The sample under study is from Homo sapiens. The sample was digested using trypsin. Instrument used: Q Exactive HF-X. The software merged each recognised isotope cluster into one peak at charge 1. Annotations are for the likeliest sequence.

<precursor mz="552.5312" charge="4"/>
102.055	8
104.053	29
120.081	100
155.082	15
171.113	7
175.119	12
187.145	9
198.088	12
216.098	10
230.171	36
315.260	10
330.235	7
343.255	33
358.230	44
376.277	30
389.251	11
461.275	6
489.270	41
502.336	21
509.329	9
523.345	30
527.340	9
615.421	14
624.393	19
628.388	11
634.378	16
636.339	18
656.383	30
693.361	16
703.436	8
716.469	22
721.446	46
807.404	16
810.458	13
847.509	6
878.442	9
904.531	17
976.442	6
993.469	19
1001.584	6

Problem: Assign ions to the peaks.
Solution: 104.05 [immonium M]; 120.08 [immonium F]; 198.09 [internal-NT-H2O]; 216.10 [internal-NT]; 230.17 [whole tag]; 330.24 [a1]; 358.23 [b1]; 376.28 [y1]; 461.28 [a2]; 489.27 [b2]; 523.35 [y2]; 624.39 [y3]; 636.34 [b3]; 693.36 [b4]; 703.44 [y4-H2O]; 721.45 [y4]; 807.40 [b5]; 878.44 [b6]; 976.44 [b7-NH3]; 993.47 [b7]

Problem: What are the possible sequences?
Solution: (+229.16)-QMFGNADMNTFPTFK(+229.16)
Certainty: 0.99

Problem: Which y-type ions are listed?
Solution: y1, y2, y3 and y4.

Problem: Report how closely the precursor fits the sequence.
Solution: The deviation from the calculated m/z of 552.5312 is 0.0 ppm.

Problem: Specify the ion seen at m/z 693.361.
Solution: m/z 693.361 represents b4, namely the first 4 residues (QMFG), charge 1+.